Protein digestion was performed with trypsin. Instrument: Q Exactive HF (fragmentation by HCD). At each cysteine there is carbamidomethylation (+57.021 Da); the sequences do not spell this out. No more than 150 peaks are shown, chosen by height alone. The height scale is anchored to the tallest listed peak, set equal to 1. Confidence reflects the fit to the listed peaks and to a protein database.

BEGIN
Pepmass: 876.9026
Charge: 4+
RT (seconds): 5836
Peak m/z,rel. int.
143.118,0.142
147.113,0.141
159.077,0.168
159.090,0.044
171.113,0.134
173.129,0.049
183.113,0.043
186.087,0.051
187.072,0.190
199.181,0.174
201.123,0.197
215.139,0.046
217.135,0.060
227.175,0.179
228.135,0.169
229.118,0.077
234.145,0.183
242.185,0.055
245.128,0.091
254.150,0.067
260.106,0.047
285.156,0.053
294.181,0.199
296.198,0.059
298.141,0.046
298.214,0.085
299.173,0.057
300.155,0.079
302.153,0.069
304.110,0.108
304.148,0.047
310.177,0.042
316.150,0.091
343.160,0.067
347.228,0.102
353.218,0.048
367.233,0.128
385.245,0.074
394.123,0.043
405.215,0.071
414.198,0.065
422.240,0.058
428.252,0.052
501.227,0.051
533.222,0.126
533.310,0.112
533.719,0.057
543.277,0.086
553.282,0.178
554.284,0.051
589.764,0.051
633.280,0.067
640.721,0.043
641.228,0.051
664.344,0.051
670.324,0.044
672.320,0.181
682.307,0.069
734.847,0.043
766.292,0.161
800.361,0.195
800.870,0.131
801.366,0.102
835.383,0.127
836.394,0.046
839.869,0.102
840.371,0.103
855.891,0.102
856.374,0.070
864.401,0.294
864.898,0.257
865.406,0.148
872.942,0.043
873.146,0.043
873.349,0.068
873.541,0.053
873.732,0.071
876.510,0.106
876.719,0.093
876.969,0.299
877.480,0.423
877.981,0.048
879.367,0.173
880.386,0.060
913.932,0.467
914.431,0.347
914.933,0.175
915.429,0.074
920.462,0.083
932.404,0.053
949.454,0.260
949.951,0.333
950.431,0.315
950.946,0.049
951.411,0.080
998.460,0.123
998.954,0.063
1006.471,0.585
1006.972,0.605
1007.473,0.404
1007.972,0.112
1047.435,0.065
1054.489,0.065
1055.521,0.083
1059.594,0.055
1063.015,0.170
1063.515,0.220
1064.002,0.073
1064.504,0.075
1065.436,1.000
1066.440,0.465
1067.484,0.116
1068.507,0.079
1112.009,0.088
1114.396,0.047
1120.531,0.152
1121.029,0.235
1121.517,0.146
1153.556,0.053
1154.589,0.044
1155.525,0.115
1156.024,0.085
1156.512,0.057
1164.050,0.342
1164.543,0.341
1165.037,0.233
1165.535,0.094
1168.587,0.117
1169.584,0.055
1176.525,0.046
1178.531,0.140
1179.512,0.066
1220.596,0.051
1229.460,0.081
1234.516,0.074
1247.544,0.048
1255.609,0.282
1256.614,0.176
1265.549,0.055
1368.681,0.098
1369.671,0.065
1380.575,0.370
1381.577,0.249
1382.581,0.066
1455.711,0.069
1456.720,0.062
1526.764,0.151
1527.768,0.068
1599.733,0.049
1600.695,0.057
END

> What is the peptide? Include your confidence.
DALKDEYDDLSDLNAVQMESVREWEMQFK
Estimated probability: 99%
Close rivals: none found

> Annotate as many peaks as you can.
y1 (147.113), y2 (294.181), y3 (422.240), y4 (553.282), y8 (1153.556), y10++ (670.324), y11++ (734.847), y12 (1599.733), y12++ (800.361), y13++ (864.401), y14++ (913.932), y15++ (949.454), y16++ (1006.471), y17++ (1063.015), y18++ (1120.531), y19++ (1164.050), y20++ (1220.596), b2 (187.072), b3 (300.155), b4 (428.252), b5 (543.277), b6 (672.320), b7 (835.383), b9 (1065.436), b9++ (533.222), b10 (1178.531), b10++ (589.764), b11 (1265.549), b11++ (633.280), b12 (1380.575), b15++ (839.869), b21++ (1176.525), y3-NH3 (405.215), y13-NH3++ (855.891), y17-NH3++ (1054.489), y18-NH3++ (1112.009), y19-NH3++ (1155.525), b8-H2O (932.404), b9-H2O (1047.435), b11-H2O (1247.544), a2 (159.077), AV-CO internal (143.118), AV internal (171.113), LS-CO internal (173.129), LS-H2O internal (183.113), NA internal (186.087), LS internal (201.123), LN internal (228.135), DL internal (229.118), LK internal (242.185), QM internal (260.106), NAV internal (285.156), DLS-H2O internal (298.141), LNA internal (299.173), DLS internal (316.150), DLN internal (343.160), YDD internal (394.123), DLNA internal (414.198), imm W (159.090), b9++ 13C (533.719), y4 13C (554.284), y12++ 13C (800.870), y12++ 13C2 (801.366), b15++ 13C (840.371), y13++ 13C (864.898), y13++ 13C2 (865.406), y14++ 13C (914.431), y14++ 13C2 (914.933), y14++ 13C3 (915.429), y15++ 13C (949.951), y16++ 13C (1006.972), y16++ 13C2 (1007.473), y16++ 13C3 (1007.972), y17++ 13C (1063.515), b9 13C (1066.440), y18++ 13C (1121.029), y19-NH3++ 13C (1156.024), y19++ 13C (1164.543), y19++ 13C2 (1165.037), y19++ 13C3 (1165.535), b12 13C (1381.577), b12 13C2 (1382.581)

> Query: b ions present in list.
b2, b3, b4, b5, b6, b7, b9, b10, b11, b12, b15 and b21.